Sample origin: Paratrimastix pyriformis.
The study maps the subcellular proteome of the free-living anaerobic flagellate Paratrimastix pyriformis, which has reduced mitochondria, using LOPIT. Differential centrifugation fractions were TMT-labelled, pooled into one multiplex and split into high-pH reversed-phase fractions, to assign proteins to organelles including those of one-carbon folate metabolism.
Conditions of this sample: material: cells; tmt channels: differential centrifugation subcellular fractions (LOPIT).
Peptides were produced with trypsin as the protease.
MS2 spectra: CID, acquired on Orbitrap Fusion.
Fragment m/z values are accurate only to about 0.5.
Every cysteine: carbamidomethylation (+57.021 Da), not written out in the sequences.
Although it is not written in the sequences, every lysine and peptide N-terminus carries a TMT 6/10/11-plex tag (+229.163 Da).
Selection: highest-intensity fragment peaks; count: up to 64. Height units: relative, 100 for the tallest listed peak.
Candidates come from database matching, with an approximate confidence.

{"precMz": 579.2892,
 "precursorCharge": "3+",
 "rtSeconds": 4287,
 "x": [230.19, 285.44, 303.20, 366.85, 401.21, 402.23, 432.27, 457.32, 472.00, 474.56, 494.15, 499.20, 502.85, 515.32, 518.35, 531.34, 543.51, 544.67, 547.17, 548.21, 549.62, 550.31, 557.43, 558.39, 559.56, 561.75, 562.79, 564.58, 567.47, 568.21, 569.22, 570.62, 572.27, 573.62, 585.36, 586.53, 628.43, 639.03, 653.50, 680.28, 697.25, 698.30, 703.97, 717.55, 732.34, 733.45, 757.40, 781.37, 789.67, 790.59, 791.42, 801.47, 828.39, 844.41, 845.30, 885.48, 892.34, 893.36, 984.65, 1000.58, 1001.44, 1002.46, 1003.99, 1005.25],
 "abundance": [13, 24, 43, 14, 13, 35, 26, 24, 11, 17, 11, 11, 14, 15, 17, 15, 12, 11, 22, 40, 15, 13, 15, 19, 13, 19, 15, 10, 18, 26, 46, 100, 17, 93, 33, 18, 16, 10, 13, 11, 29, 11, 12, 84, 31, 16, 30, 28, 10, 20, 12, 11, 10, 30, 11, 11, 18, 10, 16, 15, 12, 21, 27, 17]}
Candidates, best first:
#1 LNQFCFQHEQR, confident
Mods: only the fixed ones
Mass error: -0.3 ppm
Share of listed intensity explained: 39%
Bond coverage: 8 of 10
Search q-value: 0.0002
Species: Paratrimastix pyriformis
Residues whose order the peaks leave open: L1-N2, F6-Q7
Fragment matches: 303.20 y2 +QR | 432.27 y3 +E | 569.22 y4 +H | 844.41 y6 +FQ | 502.85 y7²⁺ +C | 457.32 b2 +LN | 585.36 b3 +Q | 732.34 b4 +F | 892.34 b5 +C | 717.55 b9²⁺ | 781.37 b10²⁺ +Q | 557.43 a3 | 697.25 y5 or y10²⁺ | 573.62 precursor-H2O³⁺ | 733.45 b4 isotope | 845.30 y6 isotope | 893.36 b5 isotope